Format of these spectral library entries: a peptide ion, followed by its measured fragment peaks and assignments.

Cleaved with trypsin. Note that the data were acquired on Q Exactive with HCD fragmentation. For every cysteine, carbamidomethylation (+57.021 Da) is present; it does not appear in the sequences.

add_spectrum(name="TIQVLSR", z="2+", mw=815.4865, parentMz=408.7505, masses=[101.0710, 110.0713, 112.0867, 120.0808, 129.1021, 130.0859, 136.0753, 136.0850, 142.1226, 143.1172, 147.1123, 158.0920, 166.0612, 175.1183, 182.1283, 183.1118, 185.1644, 187.1256, 187.1435, 200.1383, 201.1233, 207.1126, 210.1230, 215.1383, 228.1338, 245.1230, 262.1501, 292.6787, 294.6610, 301.1285, 324.1914, 343.1977, 358.2084, 375.2340, 430.1711, 474.3018, 567.3195, 584.3516, 585.3338, 602.3596], heights=[18, 4, 2, 7, 6, 3, 14, 1, 5, 7, 6, 4, 2, 12, 5, 8, 2, 2, 100, 5, 5, 4, 3, 11, 4, 5, 9, 14, 2, 4, 1, 2, 3, 11, 3, 15, 2, 9, 10, 50], annotation=["Q immonium", "", "R-NH3 immonium", "", "", "", "", "", "", "", "", "y1-NH3+", "", "y1+", "", "internal LS-H2O", "", "", "a2+", "internal QV-CO", "internal LS", "", "", "b2+", "internal QV", "y2-NH3+", "y2+", "y5-H2O++", "", "", "", "b3+", "y3-NH3+", "y3+", "", "y4+", "", "y5-H2O+", "y5-NH3+", "y5+"])
Estimated probability: 99%

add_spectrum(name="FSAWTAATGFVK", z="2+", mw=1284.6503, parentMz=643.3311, masses=[104.0528, 110.0713, 120.0807, 129.1020, 130.0648, 130.0860, 132.0803, 136.0754, 141.1016, 147.1124, 159.0773, 159.0912, 162.0907, 169.0968, 172.1152, 173.1288, 175.1184, 187.0859, 197.1274, 200.1023, 200.1389, 201.1238, 207.1125, 217.0967, 217.1360, 230.1298, 235.1069, 246.1802, 258.1224, 288.1335, 306.1436, 338.1813, 450.2707, 531.2542, 551.3168, 622.3542, 693.3909, 794.4380, 980.5191, 1051.5549], heights=[11, 16, 100, 18, 17, 12, 8, 22, 7, 15, 6, 65, 12, 6, 12, 6, 13, 11, 7, 7, 8, 6, 29, 61, 20, 9, 16, 11, 9, 32, 11, 21, 9, 5, 14, 14, 24, 40, 10, 7], annotation=["", "", "F immonium", "y1-H2O+", "", "y1-NH3+", "", "", "", "y1+", "internal SA", "W immonium", "", "", "", "", "", "", "", "", "", "", "a2+", "b2-H2O+", "", "internal AW-CO", "b2+", "y2+", "internal AW", "b3-H2O+", "b3+", "", "y4+", "", "y5+", "y6+", "y7+", "y8+", "y9+", "y10+"])
Estimated probability: 99%

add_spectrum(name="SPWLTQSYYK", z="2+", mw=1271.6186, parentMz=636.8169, masses=[101.0709, 110.0710, 120.0807, 129.1019, 130.0857, 136.0751, 147.1122, 155.0813, 157.0965, 159.0910, 170.0600, 175.1063, 185.0913, 185.1641, 187.1432, 203.1020, 224.1026, 255.1463, 256.1443, 268.1278, 272.1714, 284.1379, 286.1382, 310.1759, 371.1691, 386.2382, 428.7417, 473.2359, 499.2946, 560.2667, 612.3813, 727.4109, 728.4047, 789.3733, 855.4639, 902.4603, 955.5487, 969.5400, 1070.5684, 1088.5217], heights=[15, 16, 18, 30, 37, 43, 20, 11, 89, 100, 12, 19, 73, 13, 31, 15, 14, 14, 17, 15, 42, 31, 32, 23, 30, 14, 23, 11, 13, 15, 27, 32, 15, 38, 40, 29, 14, 11, 11, 16], annotation=["Q immonium", "", "", "y1-H2O+", "y1-NH3+", "Y immonium", "y1+", "", "a2+", "W immonium", "", "", "b2+", "", "", "", "", "", "internal PW-CO", "", "", "internal PW", "", "y2+", "b3+", "", "", "y3+", "", "y4+", "", "", "", "y6+", "", "y7+", "", "", "", "y8+"])
Estimated probability: 99%

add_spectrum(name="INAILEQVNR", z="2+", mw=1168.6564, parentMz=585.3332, masses=[101.0707, 102.0550, 110.0708, 120.0803, 129.1015, 130.0855, 136.0749, 147.1121, 157.1330, 158.0910, 175.1177, 183.1118, 183.1479, 185.1280, 185.1642, 186.0865, 200.1380, 211.1064, 223.1066, 228.1331, 235.1428, 251.1018, 254.1480, 272.1335, 281.1585, 282.1429, 289.1606, 299.1697, 367.2315, 371.1936, 384.2569, 388.2293, 412.2520, 516.2866, 645.3289, 758.4102, 770.8296, 871.4958, 942.5304, 1056.5688], heights=[7, 9, 19, 20, 25, 6, 35, 7, 12, 11, 26, 22, 7, 9, 12, 19, 12, 18, 16, 94, 7, 7, 12, 8, 7, 6, 13, 99, 23, 8, 8, 9, 8, 25, 46, 100, 6, 30, 46, 13], annotation=["Q immonium", "E immonium", "", "", "", "", "", "", "internal AI-CO", "y1-NH3+", "y1+", "", "", "internal AI", "", "internal NA", "a2+", "b2-NH3+", "", "b2+", "", "", "", "y2-NH3+", "b3-H2O+", "b3-NH3+", "y2+", "b3+", "", "y6-NH3++", "a4+", "y3+", "b4+", "y4+", "y5+", "y6+", "", "y7+", "y8+", "y9+"])
Estimated probability: 99%

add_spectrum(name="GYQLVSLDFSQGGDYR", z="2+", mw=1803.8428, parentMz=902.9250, masses=[101.0712, 110.0714, 120.0807, 129.0657, 129.1021, 136.0754, 147.1121, 155.0813, 175.1183, 193.0967, 197.1282, 214.1546, 221.0915, 238.1180, 242.1492, 252.1332, 292.1277, 321.1555, 324.1909, 338.1813, 349.1495, 381.2133, 403.1982, 417.2108, 434.2383, 462.2333, 497.2802, 514.2272, 567.2493, 756.4363, 782.3412, 854.9238, 911.5098, 929.4057, 1044.4368, 1157.5205, 1158.5084, 1244.5496, 1343.6191, 1344.6022], heights=[76, 13, 15, 8, 12, 41, 6, 10, 18, 56, 7, 14, 39, 8, 14, 11, 12, 11, 6, 78, 100, 7, 11, 7, 6, 29, 16, 7, 11, 9, 17, 6, 10, 22, 19, 8, 7, 32, 11, 6], annotation=["Q immonium", "", "F immonium", "", "", "Y immonium", "", "", "y1+", "a2+", "", "internal QL-CO", "b2+", "", "internal QL", "", "internal YQ", "a3+", "", "y2+", "b3+", "", "", "", "a4+", "b4+", "", "", "y5+", "", "y7+", "", "", "y8+", "y9+", "y10+", "", "y11+", "y12+", ""])
Estimated probability: 99%